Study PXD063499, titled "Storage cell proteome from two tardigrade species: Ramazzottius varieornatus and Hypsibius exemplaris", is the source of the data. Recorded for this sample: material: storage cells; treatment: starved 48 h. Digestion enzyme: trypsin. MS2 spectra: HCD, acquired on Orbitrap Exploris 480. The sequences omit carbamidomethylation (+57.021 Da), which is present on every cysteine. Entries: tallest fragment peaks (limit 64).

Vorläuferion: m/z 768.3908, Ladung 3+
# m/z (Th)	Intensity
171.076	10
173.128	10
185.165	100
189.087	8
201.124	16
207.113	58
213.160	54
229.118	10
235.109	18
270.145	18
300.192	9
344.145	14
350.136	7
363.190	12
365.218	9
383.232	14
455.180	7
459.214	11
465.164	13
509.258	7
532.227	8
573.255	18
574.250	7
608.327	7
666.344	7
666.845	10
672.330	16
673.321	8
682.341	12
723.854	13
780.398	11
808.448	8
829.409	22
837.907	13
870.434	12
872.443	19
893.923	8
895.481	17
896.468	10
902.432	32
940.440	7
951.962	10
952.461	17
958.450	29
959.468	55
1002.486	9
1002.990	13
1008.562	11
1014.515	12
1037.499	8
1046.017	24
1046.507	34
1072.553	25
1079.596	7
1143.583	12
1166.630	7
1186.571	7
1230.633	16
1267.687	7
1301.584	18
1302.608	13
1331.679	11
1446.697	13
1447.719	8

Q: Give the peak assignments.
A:
459.214: y3 +HM[Oxidation]R
573.255: y4 +N
672.330: y5 +V
872.443: y7 +SI
959.468: y8 +S
1072.553: y9 +L
1143.583: y10 +A
1230.633: y11 +S
1331.679: y12 +T
666.344: y12++
1446.697: y13 +D
723.854: y13++
780.398: y14++ +L
837.907: y15++ +D
902.432: y16++ +E
951.962: y17++ +V
1002.486: y18++ +T
1046.017: y19++ +S
213.160: b2 +VL
300.192: b3 +S
509.258: y4-CH4SO
608.327: y5-CH4SO
808.448: y7-CH4SO
895.481: y8-CH4SO
1008.562: y9-CH4SO
1079.596: y10-CH4SO
1166.630: y11-CH4SO
829.409: y15-NH3++
870.434: y16-CH4SO++
893.923: y16-NH3++
1037.499: y19-NH3++
383.232: b4-H2O
185.165: a2
171.076: ST-H2O internal
173.128: LS-CO internal
189.087: ST internal
201.124: LS internal
229.118: VE internal
344.145: VED internal
666.845: y12++ isotope
952.461: y17++ isotope
1002.990: y18++ isotope

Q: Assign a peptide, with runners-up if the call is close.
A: VLSTVEDLDTSALSSIVNHM[Oxidation]R - 0.99
Probable second peptide in the scan: SFDDIEFGYVTDK/2 at m/z 768.35, with b2 235.109, b3 350.136, y3 363.190, b4 465.164, y6 682.341, y8 958.450, y10 1186.571, y11 1301.584